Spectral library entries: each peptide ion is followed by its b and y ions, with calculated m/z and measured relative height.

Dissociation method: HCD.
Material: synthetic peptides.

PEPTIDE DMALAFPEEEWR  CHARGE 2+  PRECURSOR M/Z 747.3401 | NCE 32
175.1190 (9) (y1)
247.0747 (62) (b2)
318.1118 (84) (b3)
361.1983 (15) (y2)
423.1931 (10) (y6^2)
431.1959 (19) (b4)
490.2408 (6) (y3)
496.7273 (5) (y7^2)
502.2330 (13) (b5)
619.2834 (9) (y4)
649.3014 (2) (b6)
748.3260 (4) (y5)
845.3788 (100) (y6)
992.4472 (58) (y7)
1063.4844 (55) (y8)
1176.5684 (14) (y9)
1247.6055 (7) (y10)

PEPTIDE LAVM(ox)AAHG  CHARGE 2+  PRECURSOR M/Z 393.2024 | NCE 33
185.1284 (85) (b2)
213.0982 (91) (y2)
251.6076 (4) (y5^2)
284.1353 (25) (y3)
284.1969 (7) (b3)
301.1418 (50) (y6^2)
336.6603 (7) (y7^2)
355.1725 (52) (y4)
431.2323 (2) (b4)
502.2079 (97) (y5)
601.2762 (100) (y6)
672.3134 (77) (y7)

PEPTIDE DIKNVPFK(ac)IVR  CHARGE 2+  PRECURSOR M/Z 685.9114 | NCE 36
175.1190 (7) (y1)
229.1183 (2) (b2)
274.1874 (2) (y2)
357.2133 (2) (b3)
387.2714 (1) (y3)
401.2527 (2) (y6^2)
471.2562 (11) (b4)
557.3770 (2) (y4)
570.3246 (4) (b5)
571.8558 (5) (y9^2)
704.4454 (4) (y5)
801.4981 (100) (y6)
900.5665 (24) (y7)
1014.6095 (46) (y8)
1142.7045 (7) (y9)

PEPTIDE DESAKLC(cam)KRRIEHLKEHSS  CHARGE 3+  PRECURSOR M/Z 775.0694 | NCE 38
106.0499 (14) (y1)
193.0819 (31) (y2)
245.0768 (83) (b2)
330.1408 (94) (y3)
332.1089 (37) (b3)
459.1834 (14) (y4)
587.2784 (14) (y5)
644.3250 (17) (b6)
696.3787 (54) (y11^2)
743.8934 (43) (b12^2)
812.4229 (37) (b13^2)
868.9648 (46) (b14^2)
896.9836 (29) (y14^2)
933.0123 (100) (b15^2)
996.5496 (17) (y16^2)
997.5336 (100) (b16^2)
1040.0657 (31) (y17^2)

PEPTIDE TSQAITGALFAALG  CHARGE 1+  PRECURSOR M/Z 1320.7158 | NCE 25
317.1456 (2) (b3)
388.1827 (5) (b4)
501.2667 (8) (b5)
602.3144 (7) (b6)
659.3359 (6) (b7)
730.3730 (43) (b8)
820.4564 (10) (y9)
843.4570 (55) (b9)
990.5255 (49) (b10)
1061.5626 (61) (b11)
1132.5997 (100) (b12)
1245.6837 (57) (b13)

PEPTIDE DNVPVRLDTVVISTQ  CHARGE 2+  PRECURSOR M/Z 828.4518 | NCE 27
147.0764 (86) (y1)
230.0771 (24) (b2)
248.1241 (71) (y2)
329.1456 (11) (b3)
335.1561 (43) (y3)
448.2402 (30) (y4)
505.7669 (8) (b9^2)
547.3086 (14) (y5)
555.3011 (31) (b10^2)
604.8353 (34) (b11^2)
646.3770 (2) (y6)
661.3774 (8) (b12^2)
664.3826 (3) (y12^2)
681.3679 (3) (b6)
704.8934 (5) (b13^2)
755.4172 (1) (b14^2)
794.4519 (3) (b7)
909.4789 (8) (b8)
1010.5266 (12) (b9)
1109.5950 (69) (b10)
1131.6368 (2) (y10)
1208.6633 (99) (b11)
1321.7474 (100) (b12)
1327.7579 (14) (y12)
1408.7794 (34) (b13)
1509.8271 (14) (b14)

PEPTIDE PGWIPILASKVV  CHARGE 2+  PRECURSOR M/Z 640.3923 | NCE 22
341.1608 (44) (b3)
454.2449 (78) (b4)
581.8528 (89) (b11^2)
826.5397 (100) (y8)

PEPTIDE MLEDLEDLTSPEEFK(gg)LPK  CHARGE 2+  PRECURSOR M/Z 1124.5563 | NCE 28
147.1128 (2) (y1)
244.1656 (43) (y2)
245.1318 (12) (b2)
357.2496 (15) (y3)
374.1744 (10) (b3)
489.2014 (30) (b4)
599.3875 (10) (y4)
602.2854 (18) (b5)
731.3280 (14) (b6)
746.4559 (11) (y5)
823.9172 (2) (y13^2)
846.3550 (31) (b7)
875.4985 (6) (y6)
880.4593 (4) (y14^2)
937.9727 (5) (y15^2)
959.4390 (21) (b8)
1002.4940 (8) (y16^2)
1002.9772 (4) (b16^2)
1004.5411 (3) (y7)
1059.0360 (3) (y17^2)
1060.4867 (12) (b9)
1101.5939 (100) (y8)
1147.5187 (6) (b10)
1188.6259 (84) (y9)
1289.6736 (84) (y10)
1402.7577 (24) (y11)
1502.6567 (2) (b13)
1517.7845 (33) (y12)
1646.8271 (25) (y13)
1759.9113 (5) (y14)
1874.9382 (3) (y15)

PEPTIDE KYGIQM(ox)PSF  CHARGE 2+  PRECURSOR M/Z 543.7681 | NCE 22
166.0863 (36) (y1)
253.1183 (4) (y2)
292.1656 (11) (b2)
295.6685 (2) (b5^2)
349.1870 (3) (b3)
350.1711 (85) (y3)
369.1862 (23) (b6^2)
417.7126 (2) (b7^2)
461.2286 (58) (b8^2)
462.2711 (19) (b4)
497.2065 (25) (y4)
590.3297 (27) (b5)
625.2650 (13) (y5)
737.3651 (100) (b6)
795.3705 (8) (y7)
834.4178 (2) (b7)
921.4499 (38) (b8)
958.4339 (2) (y8)

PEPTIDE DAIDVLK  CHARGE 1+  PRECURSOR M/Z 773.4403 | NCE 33
147.1128 (16) (y1)
187.0713 (23) (b2)
260.1969 (30) (y2)
300.1554 (32) (b3)
359.2653 (20) (y3)
415.1823 (100) (b4)
474.2922 (19) (y4)
514.2507 (39) (b5)
587.3763 (7) (y5)
627.3348 (3) (b6)
658.4134 (6) (y6)

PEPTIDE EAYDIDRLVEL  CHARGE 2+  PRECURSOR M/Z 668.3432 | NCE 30
132.1019 (75) (y1)
201.0870 (60) (b2)
261.1445 (21) (y2)
479.1772 (21) (b4)
488.7404 (8) (b8^2)
629.3981 (12) (y5)
744.4250 (92) (y6)
857.5091 (56) (y7)
863.3893 (25) (b7)
972.5360 (100) (y8)
976.4734 (50) (b8)
1075.5419 (88) (b9)
1135.5994 (71) (y9)
1204.5845 (25) (b10)

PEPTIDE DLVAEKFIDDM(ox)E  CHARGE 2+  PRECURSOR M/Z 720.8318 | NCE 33
148.0604 (10) (y1)
229.1183 (100) (b2)
295.0958 (22) (y2)
328.1867 (34) (b3)
399.2238 (11) (b4)
410.1228 (6) (y3)
525.1497 (6) (y4)
528.2664 (7) (b5)
638.2338 (6) (y5)
656.3614 (3) (b6)
785.3022 (3) (y6)
803.4298 (18) (b7)
913.3972 (8) (y7)
916.5139 (7) (b8)
1042.4397 (7) (y8)
1113.4769 (19) (y9)
1146.5677 (7) (b10)
1212.5453 (5) (y10)